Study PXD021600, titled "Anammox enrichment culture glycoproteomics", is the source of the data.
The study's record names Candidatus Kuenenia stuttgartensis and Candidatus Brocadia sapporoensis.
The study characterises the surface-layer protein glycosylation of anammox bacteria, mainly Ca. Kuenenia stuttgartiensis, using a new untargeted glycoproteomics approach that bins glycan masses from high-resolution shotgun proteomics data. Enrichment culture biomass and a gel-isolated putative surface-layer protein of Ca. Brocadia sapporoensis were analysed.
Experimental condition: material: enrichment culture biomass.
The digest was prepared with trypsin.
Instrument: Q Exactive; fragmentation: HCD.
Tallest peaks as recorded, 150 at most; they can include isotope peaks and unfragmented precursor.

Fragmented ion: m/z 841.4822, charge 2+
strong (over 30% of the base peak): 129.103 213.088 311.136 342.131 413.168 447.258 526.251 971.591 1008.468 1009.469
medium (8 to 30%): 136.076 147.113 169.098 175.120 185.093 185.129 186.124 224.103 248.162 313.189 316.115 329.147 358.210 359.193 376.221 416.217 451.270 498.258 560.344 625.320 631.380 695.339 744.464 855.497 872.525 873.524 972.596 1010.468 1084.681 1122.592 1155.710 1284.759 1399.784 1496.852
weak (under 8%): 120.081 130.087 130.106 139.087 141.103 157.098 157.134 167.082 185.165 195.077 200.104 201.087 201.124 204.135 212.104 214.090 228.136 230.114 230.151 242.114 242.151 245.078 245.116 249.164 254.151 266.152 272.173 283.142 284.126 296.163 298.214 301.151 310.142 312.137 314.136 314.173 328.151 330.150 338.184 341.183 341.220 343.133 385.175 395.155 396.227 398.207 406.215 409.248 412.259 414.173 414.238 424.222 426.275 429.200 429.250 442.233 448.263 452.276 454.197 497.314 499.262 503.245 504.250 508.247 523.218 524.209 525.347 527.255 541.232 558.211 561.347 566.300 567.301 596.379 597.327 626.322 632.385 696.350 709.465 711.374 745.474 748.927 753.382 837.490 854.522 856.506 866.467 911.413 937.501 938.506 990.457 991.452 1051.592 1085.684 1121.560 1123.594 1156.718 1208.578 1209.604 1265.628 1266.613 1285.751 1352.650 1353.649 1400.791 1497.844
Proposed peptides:
1. GKPDEALVQLALAQTK [near certain, 99%]
Elemental formula: C74H128N20O24 | Theoretical neutral mass: 1680.9410 Da | Error: +5.2 ppm | Share of listed intensity explained: 54% | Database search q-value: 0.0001 | Order not fixed by the main ion series: G1-K2
Identified fragments:
ion	m/z
y1-H2O	129.103
y1-NH3	130.087
y1-H2O M+1	130.106
y1	147.113
b2-NH3	169.098
b2	186.124
y2-H2O	230.151
y2	248.162
y2 M+1	249.164
b3-NH3	266.152
int. AQT-H2O	283.142
int. EAL-H2O	296.163
int. LAL	298.214
int. AQT	301.151
int. QLA	313.189
int. EAL	314.173
int. DEA	316.115
int. KPD	341.183
int. LVQ	341.220
int. PDE	342.131
int. PDE M+1	343.133
y3-H2O	358.210
y3-NH3	359.193
y3	376.221
b4	398.207
int. ALVQ	412.259
int. PDEA	413.168
int. PDEA M+1	414.173
int. LAQT	414.238
int. QLAL	426.275
int. DEAL	429.200
y4-H2O	429.250
y4	447.258
y4 M+1	448.263
int. PDEAL	526.251
int. PDEAL M+1	527.255
y5	560.344
y5 M+1	561.347
int. PDEALV	625.320
int. PDEALV M+1	626.322
y6	631.380
y6 M+1	632.385
b7	711.374
y7	744.464
y14 2+	748.927
y8-NH3	855.497
y8-NH3 M+1	856.506
y8	872.525
y8 M+1	873.524
b9	938.506
y9	971.591
y9 M+1	972.596
b10	1051.592
y10	1084.681
y10 M+1	1085.684
y11	1155.710
y11 M+1	1156.718
y12	1284.759
y13	1399.784
y13 M+1	1400.791